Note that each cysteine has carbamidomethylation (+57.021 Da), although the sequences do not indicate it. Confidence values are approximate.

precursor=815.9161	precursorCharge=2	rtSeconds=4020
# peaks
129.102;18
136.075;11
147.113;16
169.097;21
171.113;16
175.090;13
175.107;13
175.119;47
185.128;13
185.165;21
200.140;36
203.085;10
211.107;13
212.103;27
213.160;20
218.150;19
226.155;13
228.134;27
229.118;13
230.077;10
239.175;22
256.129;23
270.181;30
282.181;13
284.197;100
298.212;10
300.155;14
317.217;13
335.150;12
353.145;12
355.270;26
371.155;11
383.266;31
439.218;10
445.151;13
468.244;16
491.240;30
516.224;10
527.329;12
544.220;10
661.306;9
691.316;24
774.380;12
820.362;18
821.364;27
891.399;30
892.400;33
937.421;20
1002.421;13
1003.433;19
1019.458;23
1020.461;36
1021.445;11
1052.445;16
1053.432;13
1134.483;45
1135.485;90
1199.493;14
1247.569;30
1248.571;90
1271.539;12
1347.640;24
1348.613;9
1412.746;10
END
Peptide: LGLVLDQAEAEGVCR via the M+1 peak (0.90)
PTMs: only the fixed ones; Molecular formula: C68H116N20O24S; Matched intensity: 52%; Protein: Calcyphosin (CAPS, Q13938); Residues: 139-153; Order not shown by the fragments: L1-G2, A10-E11, G12-V13
Annotated peaks: {"y1": 175.12, "y2": 335.15, "y4": 491.24, "y6": 691.32, "y7": 820.36, "y8": 891.40, "y9": 1019.46, "y10": 1134.48, "y11": 1247.57, "b2": 171.11, "b3": 284.20, "b4": 383.27, "a4": 355.27, "int GLV": 270.18, "y7 13C": 821.36, "y8 13C": 892.40, "y9 13C": 1020.46, "y10 13C": 1135.49, "y11 13C": 1248.57}

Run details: Sample from Homo sapiens. The protease here was trypsin. The experiment used HCD for fragmentation.